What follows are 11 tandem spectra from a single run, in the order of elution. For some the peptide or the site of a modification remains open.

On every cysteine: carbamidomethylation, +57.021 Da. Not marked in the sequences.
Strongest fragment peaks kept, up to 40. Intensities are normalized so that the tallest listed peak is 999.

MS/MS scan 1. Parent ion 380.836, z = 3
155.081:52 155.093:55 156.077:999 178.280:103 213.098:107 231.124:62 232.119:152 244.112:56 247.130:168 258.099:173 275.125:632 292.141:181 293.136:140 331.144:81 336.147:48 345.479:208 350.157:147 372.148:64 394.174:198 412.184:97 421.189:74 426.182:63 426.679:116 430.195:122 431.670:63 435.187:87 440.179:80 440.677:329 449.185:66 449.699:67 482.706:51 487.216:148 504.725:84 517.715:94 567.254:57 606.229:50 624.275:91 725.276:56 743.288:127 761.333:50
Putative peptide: [Carbamyl]-TPSASSHHHH (90%)
Theoretical neutral mass: 1139.4857 Da
Ion assignments: y(1) = 156.077 | y(2)-H2O = 275.125 | y(2) = 293.136 | y(3)-H2O = 412.184 | y(3) = 430.195 | b(5) = 487.216 | y(4) = 567.254

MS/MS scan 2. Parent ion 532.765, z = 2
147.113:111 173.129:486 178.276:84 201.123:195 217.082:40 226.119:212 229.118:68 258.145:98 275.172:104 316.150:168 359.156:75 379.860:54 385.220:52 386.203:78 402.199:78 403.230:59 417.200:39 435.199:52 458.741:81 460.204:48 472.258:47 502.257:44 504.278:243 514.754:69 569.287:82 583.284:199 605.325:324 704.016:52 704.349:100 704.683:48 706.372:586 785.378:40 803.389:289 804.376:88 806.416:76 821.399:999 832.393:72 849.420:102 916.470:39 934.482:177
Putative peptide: [Carbamyl]-SLDTTTQQK (90%)
Theoretical neutral mass: 1063.5146 Da
Ion assignments: y(1) = 147.113 | internal-LD-CO = 201.123 | internal-DT = 217.082 | b(2)-H2O = 226.119 | internal-LD = 229.118 | y(2)-NH3 = 258.145 | y(2) = 275.172 | b(3) = 359.156 | y(3)-H2O = 385.220 | y(3)-NH3 = 386.203 | y(7)-H2O(2+) = 402.199 | y(3) = 403.230 | y(8)-H2O(2+) = 458.741 | b(4) = 460.204 | y(4) = 504.278 | y(5) = 605.325 | y(6) = 706.372 | y(7)-H2O = 803.389 | y(7)-NH3 = 804.376 | y(7) = 821.399 | y(8)-H2O = 916.470 | y(8) = 934.482

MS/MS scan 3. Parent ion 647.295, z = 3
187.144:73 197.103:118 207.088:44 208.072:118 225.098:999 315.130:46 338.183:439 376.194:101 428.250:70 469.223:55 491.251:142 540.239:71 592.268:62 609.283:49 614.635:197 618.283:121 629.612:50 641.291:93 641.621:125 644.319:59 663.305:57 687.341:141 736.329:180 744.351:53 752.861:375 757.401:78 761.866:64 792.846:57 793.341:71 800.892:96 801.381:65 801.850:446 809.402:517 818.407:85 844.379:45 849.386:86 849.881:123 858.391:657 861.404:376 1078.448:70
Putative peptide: SHLMSTVRS[Phospho]PTASESRN (80%) or SHLMS[Phospho]TVRSPTASESRN (5%)
These differ only in where the modification sits.
Ion assignments, taking the likeliest candidate: a(2) = 197.103 | b(2)-H2O = 207.088 | b(2) = 225.098 | b(3) = 338.183 | y(3) = 376.194 | b(4) = 469.223 | b(9)-H3PO4(2+) = 491.251 | b(9)(2+) = 540.239 | y(5) = 592.268 | precursor-H3PO4(3+) = 614.635 | y(16)(3+) = 618.283 | precursor-H2O(3+) = 641.291 | precursor-NH3(3+) = 641.621 | y(6) = 663.305 | y(13)-H3PO4(2+) = 687.341 | y(13)(2+) = 736.329 | y(14)-H3PO4(2+) = 752.861 | y(14)-H2O(2+) = 792.846 | y(14)-NH3(2+) = 793.341 | y(14)(2+) = 801.850 | y(15)-H3PO4(2+) = 809.402 | y(8)-NH3 = 844.379 | y(15)-H2O(2+) = 849.386 | y(15)-NH3(2+) = 849.881 | y(15)(2+) = 858.391 | y(8) = 861.404

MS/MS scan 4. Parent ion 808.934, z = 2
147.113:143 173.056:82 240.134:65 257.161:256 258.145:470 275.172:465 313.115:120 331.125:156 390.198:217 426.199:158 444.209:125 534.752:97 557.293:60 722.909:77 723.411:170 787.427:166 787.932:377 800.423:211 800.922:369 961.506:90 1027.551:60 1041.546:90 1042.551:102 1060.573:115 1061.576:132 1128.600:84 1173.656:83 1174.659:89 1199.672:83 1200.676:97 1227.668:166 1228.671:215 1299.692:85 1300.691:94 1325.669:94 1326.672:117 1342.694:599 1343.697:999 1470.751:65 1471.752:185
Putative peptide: [Carbamyl]-EGTLIVRQSTVDQK (90%)
Theoretical neutral mass: 1615.8529 Da
Ion assignments: y(1) = 147.113 | b(1) = 173.056 | y(2)-H2O = 257.161 | y(2)-NH3 = 258.145 | y(2) = 275.172 | b(3)-H2O = 313.115 | b(3) = 331.125 | y(3) = 390.198 | b(4)-H2O = 426.199 | b(4) = 444.209 | b(5) = 557.293 | y(13)(2+) = 722.909 | precursor-NH3(2+) = 800.423 | precursor-NH3(2+) iso1 = 800.922 | y(8) = 961.506 | b(9) = 1027.551 | y(9) = 1060.573 | y(9) iso1 = 1061.576 | b(10) = 1128.600 | y(10) = 1173.656 | y(10) iso1 = 1174.659 | a(11) = 1199.672 | a(11) iso1 = 1200.676 | b(11) = 1227.668 | b(11) iso1 = 1228.671 | b(12)-NH3 = 1325.669 | b(12)-NH3 iso1 = 1326.672 | b(12) = 1342.694 | b(13) = 1470.751

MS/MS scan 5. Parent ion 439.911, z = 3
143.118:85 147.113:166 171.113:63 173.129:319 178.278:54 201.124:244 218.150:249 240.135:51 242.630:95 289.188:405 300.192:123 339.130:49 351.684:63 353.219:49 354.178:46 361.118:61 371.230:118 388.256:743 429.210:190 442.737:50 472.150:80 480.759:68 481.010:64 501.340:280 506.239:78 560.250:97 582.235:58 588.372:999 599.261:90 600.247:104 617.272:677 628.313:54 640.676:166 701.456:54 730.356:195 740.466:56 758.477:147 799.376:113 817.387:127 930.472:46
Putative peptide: KQN[Deamidated]GMGLSIVAAK (95%)
Theoretical neutral mass: 1316.7122 Da
Ion assignments: internal-GL-CO = 143.118 | y(1) = 147.113 | internal-GL = 171.113 | y(2)-NH3 = 201.124 | y(2) = 218.150 | b(2)-NH3 = 240.135 | y(3) = 289.188 | internal-SIV = 300.192 | b(3)-H2O = 354.178 | internal-N[Deamidated]GMG = 361.118 | y(4)-NH3 = 371.230 | y(4) = 388.256 | b(4) = 429.210 | y(5) = 501.340 | b(5) = 560.250 | y(6) = 588.372 | b(6)-H2O = 599.261 | b(6)-NH3 = 600.247 | b(6) = 617.272 | y(7) = 701.456 | b(7) = 730.356 | y(8)-H2O = 740.466 | y(8) = 758.477 | b(8)-H2O = 799.376 | b(8) = 817.387 | b(9) = 930.472

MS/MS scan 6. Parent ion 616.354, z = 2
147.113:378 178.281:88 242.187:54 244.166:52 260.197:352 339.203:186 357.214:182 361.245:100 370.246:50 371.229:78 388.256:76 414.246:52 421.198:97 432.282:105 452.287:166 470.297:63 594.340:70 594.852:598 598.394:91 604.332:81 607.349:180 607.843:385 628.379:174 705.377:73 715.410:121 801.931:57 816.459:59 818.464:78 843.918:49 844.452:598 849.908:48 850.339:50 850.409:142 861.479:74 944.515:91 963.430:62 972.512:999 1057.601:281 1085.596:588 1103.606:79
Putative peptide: [Carbamyl]-TLRLTSEQLK (90%)
Theoretical neutral mass: 1230.6932 Da
Ion assignments: y(1) = 147.113 | y(2)-H2O = 242.187 | y(2) = 260.197 | y(3)-H2O = 370.246 | y(3)-NH3 = 371.229 | y(3) = 388.256 | b(3) = 414.246 | y(5) = 604.332 | precursor-H2O(2+) = 607.349 | precursor-NH3(2+) = 607.843 | b(5) = 628.379 | y(6) = 705.377 | b(6) = 715.410 | a(7) = 816.459 | y(7) = 818.464 | b(7) = 844.452 | a(8) = 944.515 | b(8) = 972.512 | a(9) = 1057.601 | b(9) = 1085.596

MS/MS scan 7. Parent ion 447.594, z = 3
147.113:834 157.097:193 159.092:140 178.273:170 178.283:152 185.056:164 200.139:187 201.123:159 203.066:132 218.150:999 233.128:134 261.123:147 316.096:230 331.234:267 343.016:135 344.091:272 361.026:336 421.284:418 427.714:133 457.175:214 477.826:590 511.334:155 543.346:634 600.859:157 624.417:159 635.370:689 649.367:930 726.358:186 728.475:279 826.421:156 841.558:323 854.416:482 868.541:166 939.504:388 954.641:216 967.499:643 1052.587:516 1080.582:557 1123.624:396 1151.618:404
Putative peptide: AS[Dehydrated]DMLIRQLLAK (85%)
Theoretical neutral mass: 1339.7646 Da
Ion assignments: y(1) = 147.113 | internal-S[Dehydrated]D = 185.056 | y(2)-H2O = 200.139 | y(2)-NH3 = 201.123 | y(2) = 218.150 | internal-S[Dehydrated]DM = 316.096 | y(3) = 331.234 | y(7)(2+) = 421.284 | y(8)(2+) = 477.826 | internal-LIRQ = 511.334 | y(9)(2+) = 543.346 | y(10)(2+) = 600.859 | y(11)(2+) = 635.370 | y(6) = 728.475 | y(7) = 841.558 | y(8) = 954.641 | b(10) = 1123.624

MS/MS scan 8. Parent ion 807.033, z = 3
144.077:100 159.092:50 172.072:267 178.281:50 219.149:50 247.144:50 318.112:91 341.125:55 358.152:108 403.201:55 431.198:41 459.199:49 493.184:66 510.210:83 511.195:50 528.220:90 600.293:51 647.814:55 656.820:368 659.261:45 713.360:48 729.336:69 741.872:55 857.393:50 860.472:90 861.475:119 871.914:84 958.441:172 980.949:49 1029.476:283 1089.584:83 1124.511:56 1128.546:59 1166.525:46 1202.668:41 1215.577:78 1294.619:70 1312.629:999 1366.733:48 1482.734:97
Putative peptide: [Carbamyl]-QWTSMMEGLPSVATQEANMHK (90%)
Theoretical neutral mass: 2418.0766 Da
Ion assignments: a(1) = 144.077 | imm(W) = 159.092 | b(1) = 172.072 | internal-MEG = 318.112 | b(2)-NH3 = 341.125 | b(2) = 358.152 | internal-MEGL = 431.198 | b(3) = 459.199 | b(4)-H2O = 528.220 | y(5) = 600.293 | y(12)-H2O(2+) = 647.814 | y(12)(2+) = 656.820 | b(5)-H2O = 659.261 | y(13)(2+) = 713.360 | y(6) = 729.336 | y(14)(2+) = 741.872 | y(7) = 857.393 | y(16)(2+) = 871.914 | y(8) = 958.441 | y(18)(2+) = 980.949 | y(9) = 1029.476 | y(20)(2+) = 1124.511 | y(10) = 1128.546 | y(11) = 1215.577 | y(12)-H2O = 1294.619 | y(12) = 1312.629 | y(14) = 1482.734

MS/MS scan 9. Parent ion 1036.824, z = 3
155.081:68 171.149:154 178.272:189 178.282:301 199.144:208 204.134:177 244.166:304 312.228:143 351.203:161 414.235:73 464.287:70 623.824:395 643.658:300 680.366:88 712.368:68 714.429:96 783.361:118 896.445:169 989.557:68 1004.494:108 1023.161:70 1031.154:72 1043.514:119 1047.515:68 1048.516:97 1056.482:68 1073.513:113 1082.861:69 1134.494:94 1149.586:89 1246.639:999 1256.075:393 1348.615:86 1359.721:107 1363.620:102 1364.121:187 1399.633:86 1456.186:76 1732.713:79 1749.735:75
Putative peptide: [Carbamyl]-KLESSEENLSSEDEELPCFQHLLFGK (40%)
Ion assignments: y(2) = 204.134 | y(3) = 351.203 | b(3) = 414.235 | y(4) = 464.287 | y(10)(2+) = 623.824 | y(11)(2+) = 680.366 | y(6) = 714.429 | internal-PCFQHL = 783.361 | y(8) = 989.557 | precursor-NH3(3+) = 1031.154 | b(9)-NH3 = 1056.482 | b(9) = 1073.513 | y(9) = 1149.586 | y(10) = 1246.639 | y(11) = 1359.721 | b(15)-NH3 = 1732.713 | b(15) = 1749.735

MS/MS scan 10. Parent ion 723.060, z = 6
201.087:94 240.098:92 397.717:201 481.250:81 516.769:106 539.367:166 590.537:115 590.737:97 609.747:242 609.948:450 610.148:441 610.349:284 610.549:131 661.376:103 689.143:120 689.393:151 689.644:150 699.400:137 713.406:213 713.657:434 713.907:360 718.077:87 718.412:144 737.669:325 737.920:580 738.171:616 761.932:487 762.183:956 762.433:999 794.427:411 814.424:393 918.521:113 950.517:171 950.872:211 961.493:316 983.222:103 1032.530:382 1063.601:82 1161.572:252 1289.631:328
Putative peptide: [Carbamyl]-RLLLCDFAEQPPPPPLWIRPPGVAHAGQLLGVPEQHRK (30%)
Ion assignments: y(6)(2+) = 397.717 | b(7)(2+) = 481.250 | b(8)(2+) = 516.769 | b(4) = 539.367 | b(5) = 699.400 | y(6) = 794.427 | b(6) = 814.424 | y(25)(3+) = 918.521 | y(8) = 950.517 | y(26)(3+) = 950.872 | b(7) = 961.493 | y(27)(3+) = 983.222 | b(8) = 1032.530 | y(9) = 1063.601 | b(9) = 1161.572 | b(10) = 1289.631

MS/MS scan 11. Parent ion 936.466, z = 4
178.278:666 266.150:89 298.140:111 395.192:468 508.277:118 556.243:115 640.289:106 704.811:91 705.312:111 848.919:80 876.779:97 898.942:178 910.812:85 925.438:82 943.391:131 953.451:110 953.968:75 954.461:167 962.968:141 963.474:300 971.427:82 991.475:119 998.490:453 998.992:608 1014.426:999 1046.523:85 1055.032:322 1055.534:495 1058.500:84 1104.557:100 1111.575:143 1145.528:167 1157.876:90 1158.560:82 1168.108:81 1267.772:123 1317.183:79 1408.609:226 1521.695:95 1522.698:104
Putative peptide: unidentified

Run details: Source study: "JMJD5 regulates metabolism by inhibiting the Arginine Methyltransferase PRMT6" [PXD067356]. Organisms in this study: Homo sapiens and Mus musculus. PAC digest on HILIC beads (KingFisher) with trypsin; nanoLC on 25 cm Aurora C18 column, 70 min gradient; Orbitrap Fusion Lumos, DIA mode (45 windows). Proteolytic enzyme: trypsin. Spectra were acquired by HCD fragmentation; the instrument was Orbitrap Fusion Lumos.